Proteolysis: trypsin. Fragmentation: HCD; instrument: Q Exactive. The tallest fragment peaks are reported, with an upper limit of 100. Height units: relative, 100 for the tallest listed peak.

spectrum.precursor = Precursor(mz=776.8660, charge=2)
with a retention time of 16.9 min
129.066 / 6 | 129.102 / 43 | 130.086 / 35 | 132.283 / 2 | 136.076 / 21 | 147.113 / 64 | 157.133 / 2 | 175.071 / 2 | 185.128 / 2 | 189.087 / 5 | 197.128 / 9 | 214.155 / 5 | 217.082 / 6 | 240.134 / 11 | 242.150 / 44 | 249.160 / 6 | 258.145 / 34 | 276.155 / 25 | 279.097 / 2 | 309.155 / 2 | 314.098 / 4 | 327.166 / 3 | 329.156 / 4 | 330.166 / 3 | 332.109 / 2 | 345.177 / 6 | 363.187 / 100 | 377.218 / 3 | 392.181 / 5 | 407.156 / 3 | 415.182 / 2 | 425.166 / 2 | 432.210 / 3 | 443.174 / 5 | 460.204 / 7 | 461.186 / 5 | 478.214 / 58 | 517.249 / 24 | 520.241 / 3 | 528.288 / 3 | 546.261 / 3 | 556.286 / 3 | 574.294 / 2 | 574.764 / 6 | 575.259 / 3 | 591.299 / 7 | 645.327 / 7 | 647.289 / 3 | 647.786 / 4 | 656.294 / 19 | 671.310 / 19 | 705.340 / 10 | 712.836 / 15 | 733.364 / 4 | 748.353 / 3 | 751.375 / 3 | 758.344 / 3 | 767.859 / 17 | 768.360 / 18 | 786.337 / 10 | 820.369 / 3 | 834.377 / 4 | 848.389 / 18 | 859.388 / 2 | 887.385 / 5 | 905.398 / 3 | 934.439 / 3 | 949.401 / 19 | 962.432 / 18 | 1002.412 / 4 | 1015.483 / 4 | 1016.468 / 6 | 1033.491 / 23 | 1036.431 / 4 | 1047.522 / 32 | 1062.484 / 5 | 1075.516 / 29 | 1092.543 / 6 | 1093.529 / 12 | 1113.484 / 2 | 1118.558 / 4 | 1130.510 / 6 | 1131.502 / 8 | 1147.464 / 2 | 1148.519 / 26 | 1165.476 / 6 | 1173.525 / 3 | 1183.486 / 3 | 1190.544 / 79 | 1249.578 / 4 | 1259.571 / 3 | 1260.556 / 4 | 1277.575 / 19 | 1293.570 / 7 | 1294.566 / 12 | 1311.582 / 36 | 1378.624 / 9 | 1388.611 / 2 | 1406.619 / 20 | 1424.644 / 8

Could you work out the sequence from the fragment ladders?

Precursor m/z 776.8660, charge 2+, neutral mass 1551.717 Da.

y-ion series, C-terminus onward, starting at 19.018 (water plus a proton):
y1 147.113: +128.095 = K
y2 276.155: +129.042 = E
y3 363.187: +87.032 = S
y4 478.214: +115.027 = maybe D
y5 591.299: +113.085 = L/I
y6 705.340: +114.041 = N
y7 820.369: +115.029 = D
y9 1033.491: +213.122 = maybe G + R, or N + V; order not shown
y10 1148.519: +115.028 = D
y11 1311.582: +163.063 = Y
Final y -> MH+: 241.14 = maybe L/I + Q; order not shown

b series, N-terminal residue first, counted from a proton (1.007):
b(n) 129.066: +128.059 = maybe Q, or A + G; order not shown
b(n) 242.150: +113.084 = L/I
b(n) 520.241: +278.091 = maybe D + Y, or F + M, or M + M(+15.99); order not shown
b(n) 733.364: +213.123 = maybe G + R, or N + V; order not shown
b(n) 848.389: +115.025 = D
b(n) 962.432: +114.043 = N
b(n) 1075.516: +113.084 = L/I
b(n) 1190.544: +115.028 = maybe D
b(n) 1277.575: +87.031 = S
b(n) 1406.619: +129.044 = E
Gap between the last b ion and the whole peptide (MH+, less water): 128.10 = K

So far the sequence reads [128.059 Da]LYD[213.123 Da]DNL[115.028 Da]SEK, with masses in place of the unread parts. Any L could be I.

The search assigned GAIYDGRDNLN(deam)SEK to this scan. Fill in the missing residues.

128.059: GA, 128.059 by calculation
213.123: GR, 213.123 by calculation
115.028: N(deam), 115.027 by calculation
Peptide mass: 1551.717 Da (calculated).

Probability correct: 0.99
Peak annotations:
129.066	b2
129.102	y1-H2O
130.086	y1-NH3
136.076	immonium Y
147.113	y1
157.133	AI-CO internal
185.128	AI internal
189.087	SE-CO internal
214.155	a3
217.082	SE internal
242.150	b3
258.145	y2-H2O
276.155	y2
279.097	YD internal
314.098	N(deam)SE-H2O internal
329.156	DGR internal
332.109	N(deam)SE internal
345.177	y3-H2O
363.187	y3
392.181	IYD internal
460.204	y4-H2O
461.186	y4-NH3
478.214	y4
517.249	y9²⁺
520.241	b5
574.764	y10²⁺
591.299	y5
647.289	y11-H2O²⁺
647.786	y11-NH3²⁺
656.294	y11²⁺
705.340	y6
712.836	y12²⁺
733.364	b7
748.353	y13²⁺
767.859	parent-H2O²⁺
768.360	parent-H2O²⁺+i
820.369	y7
848.389	b8
934.439	a9
962.432	b9
1015.483	y9-H2O
1016.468	y9-NH3
1033.491	y9
1047.522	a10
1075.516	b10
1130.510	y10-H2O
1148.519	y10
1173.525	b11-NH3
1190.544	b11
1249.578	a12
1259.571	b12-H2O
1260.556	b12-NH3
1277.575	b12
1293.570	y11-H2O
1294.566	y11-NH3
1311.582	y11
1378.624	a13
1388.611	b13-H2O
1406.619	b13